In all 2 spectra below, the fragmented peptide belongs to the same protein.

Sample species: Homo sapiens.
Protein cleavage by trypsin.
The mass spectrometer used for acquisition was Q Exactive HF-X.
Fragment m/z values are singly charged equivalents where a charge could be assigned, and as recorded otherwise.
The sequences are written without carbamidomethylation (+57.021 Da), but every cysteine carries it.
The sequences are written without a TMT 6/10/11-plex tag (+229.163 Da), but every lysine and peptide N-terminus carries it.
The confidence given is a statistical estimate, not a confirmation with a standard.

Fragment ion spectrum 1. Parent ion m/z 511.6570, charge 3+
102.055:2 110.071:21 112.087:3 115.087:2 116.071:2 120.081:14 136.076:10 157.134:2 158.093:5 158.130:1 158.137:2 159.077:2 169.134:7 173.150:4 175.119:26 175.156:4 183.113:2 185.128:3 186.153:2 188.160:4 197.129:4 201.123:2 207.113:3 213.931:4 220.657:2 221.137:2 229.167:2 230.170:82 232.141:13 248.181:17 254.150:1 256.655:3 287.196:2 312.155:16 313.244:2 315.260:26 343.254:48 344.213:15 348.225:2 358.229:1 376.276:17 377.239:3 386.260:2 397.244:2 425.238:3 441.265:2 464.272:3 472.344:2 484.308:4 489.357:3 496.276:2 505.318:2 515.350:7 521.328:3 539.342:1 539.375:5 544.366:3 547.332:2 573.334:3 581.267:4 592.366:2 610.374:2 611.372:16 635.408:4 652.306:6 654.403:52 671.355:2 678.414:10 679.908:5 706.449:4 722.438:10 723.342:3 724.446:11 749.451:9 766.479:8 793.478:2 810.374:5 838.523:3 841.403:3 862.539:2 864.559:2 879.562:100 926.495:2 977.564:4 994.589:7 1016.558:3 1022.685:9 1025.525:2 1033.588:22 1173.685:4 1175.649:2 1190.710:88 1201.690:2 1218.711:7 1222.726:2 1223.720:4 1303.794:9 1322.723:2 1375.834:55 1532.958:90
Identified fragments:
y1 +R	175.119
y3^2 +YK	348.225
y4 +A	766.479
y5 +I	879.562
y6 +D	994.589
y7^2 +V	547.332
y8 +P	1190.710
b1 +L	343.254
b3 +PV	539.375
b4 +D	654.403
b6 +IA	838.523
y1-17	158.093
y2-17	515.350
y3-17	678.414
y4-17	749.451
y5-17	862.539
y6-17	977.564
y8-17	1173.685
a1	315.260
precursor	1532.958
int. IA-28	157.134
int. PV-28	169.134
int. IA	185.128
int. PV	197.129
int. PVD	312.155
int. PVDI	425.238
int. PVDIA	496.276
int. YK	521.328
int. AYK	592.366
R-17 immonium	112.087
Y immonium	136.076
intact tag	230.170
ID: LPVDIAYKR [secure]

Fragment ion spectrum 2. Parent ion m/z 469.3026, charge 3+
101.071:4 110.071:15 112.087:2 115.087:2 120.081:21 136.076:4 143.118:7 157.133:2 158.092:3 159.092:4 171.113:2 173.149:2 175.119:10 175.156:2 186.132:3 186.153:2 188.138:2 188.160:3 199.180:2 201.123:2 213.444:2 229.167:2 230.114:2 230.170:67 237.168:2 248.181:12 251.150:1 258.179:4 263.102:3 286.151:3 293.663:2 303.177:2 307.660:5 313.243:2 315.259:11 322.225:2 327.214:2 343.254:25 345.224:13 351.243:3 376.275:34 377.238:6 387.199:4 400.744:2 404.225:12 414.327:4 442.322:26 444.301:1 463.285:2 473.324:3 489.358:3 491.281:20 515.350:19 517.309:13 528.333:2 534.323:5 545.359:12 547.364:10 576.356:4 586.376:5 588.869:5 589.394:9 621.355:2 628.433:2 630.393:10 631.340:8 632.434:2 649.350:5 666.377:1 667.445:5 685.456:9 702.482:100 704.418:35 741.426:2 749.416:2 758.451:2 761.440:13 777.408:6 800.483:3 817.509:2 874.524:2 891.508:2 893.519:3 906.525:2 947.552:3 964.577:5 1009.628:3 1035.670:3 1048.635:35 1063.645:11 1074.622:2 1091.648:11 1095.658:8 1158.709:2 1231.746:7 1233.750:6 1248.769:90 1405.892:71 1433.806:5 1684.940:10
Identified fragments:
y1 +K	376.275
y4 +GLR	702.482
y5 +D	817.509
y6 +F	964.577
y7 +V	1063.645
b1 +L	343.254
b2 +V	442.322
b3 +F	589.394
b4 +D	704.418
b5 +G	761.440
b6 +L	874.524
y2-17	515.350
y2-17^2	258.179
y3-17	628.433
y4-17	685.456
y5-17	800.483
y5-17^2	400.744
y6-17	947.552
a1	315.259
a2	414.327
precursor	1405.892
int. GLR	327.214
R-17 immonium	112.087
F immonium	120.081
intact tag	230.170
ID: LVFDGLRK [secure]

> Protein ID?
Desmoplakin (DSP, P15924).